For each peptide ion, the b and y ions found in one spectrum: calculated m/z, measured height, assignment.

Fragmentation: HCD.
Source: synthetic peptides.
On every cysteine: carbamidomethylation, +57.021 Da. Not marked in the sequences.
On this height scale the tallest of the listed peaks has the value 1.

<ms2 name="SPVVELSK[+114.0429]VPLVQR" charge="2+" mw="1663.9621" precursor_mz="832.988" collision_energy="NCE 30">
<productMz>175.119 185.092 284.160 303.178 383.229 402.246 512.271 515.330 520.814 577.356 612.383 625.356 691.412 711.451 712.388 740.946 789.472 953.589 1040.621 1053.594 1153.705 1282.748 1381.816 1480.885</productMz>
<abundance>0.070 0.150 0.470 0.110 0.240 0.070 0.360 0.030 0.020 0.040 1.000 0.170 0.060 0.410 0.040 0.030 0.050 0.320 0.790 0.160 0.470 0.540 0.200 0.050</abundance>
<label>"y1" "b2" "b3" "y2" "b4" "y3" "b5" "y4" "y8++" "y9++" "y5" "b6" "y11++" "y6" "b7" "y12++" "y13++" "y7" "y8" "b9" "y9" "y10" "y11" "y12"</label>
</ms2>

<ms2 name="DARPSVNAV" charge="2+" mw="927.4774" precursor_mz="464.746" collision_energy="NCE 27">
<productMz>118.086 187.071 189.123 303.166 313.666 343.172 370.688 406.206 527.257 586.320 626.326 740.369 742.421 811.406</productMz>
<abundance>0.250 0.040 0.230 0.030 0.030 0.170 0.280 0.300 0.150 0.020 0.440 1.000 0.020 0.580</abundance>
<label>"y1" "b2" "y2" "y3" "b6++" "b3" "b7++" "b8++" "b5" "y6" "b6" "b7" "y7" "b8"</label>
</ms2>

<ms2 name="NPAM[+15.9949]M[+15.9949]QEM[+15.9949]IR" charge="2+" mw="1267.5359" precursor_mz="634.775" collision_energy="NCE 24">
<productMz>175.119 212.103 283.140 288.203 430.175 435.238 493.709 529.227 564.281 577.211 577.754 692.340 705.269 834.312 839.375 981.347 986.410 1057.448 1094.432</productMz>
<abundance>0.090 0.180 0.100 0.040 0.080 0.060 0.070 0.260 0.080 0.020 1.000 0.090 0.020 0.020 0.170 0.020 0.240 0.090 0.030</abundance>
<label>"y1" "b2" "b3" "y2" "b4" "y3" "y7++" "y8++" "y4" "b5" "y9++" "y5" "b6" "b7" "y6" "b8" "y7" "y8" "b9"</label>
</ms2>

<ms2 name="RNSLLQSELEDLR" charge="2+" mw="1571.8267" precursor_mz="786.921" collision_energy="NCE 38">
<productMz>175.119 271.151 288.203 403.230 471.267 584.352 645.357 712.410 799.442 861.431 928.485 989.490 1041.569 1102.574 1170.611 1215.658 1285.638 1302.690 1416.733</productMz>
<abundance>0.220 0.010 1.000 0.050 0.020 0.040 0.040 0.040 0.020 0.030 0.090 0.020 0.020 0.030 0.040 0.010 0.300 0.020 0.030</abundance>
<label>"y1" "b2" "y2" "y3" "b4" "b5" "y5" "b6" "b7" "y7" "b8" "y8" "b9" "y9" "b10" "y10" "b11" "y11" "y12"</label>
</ms2>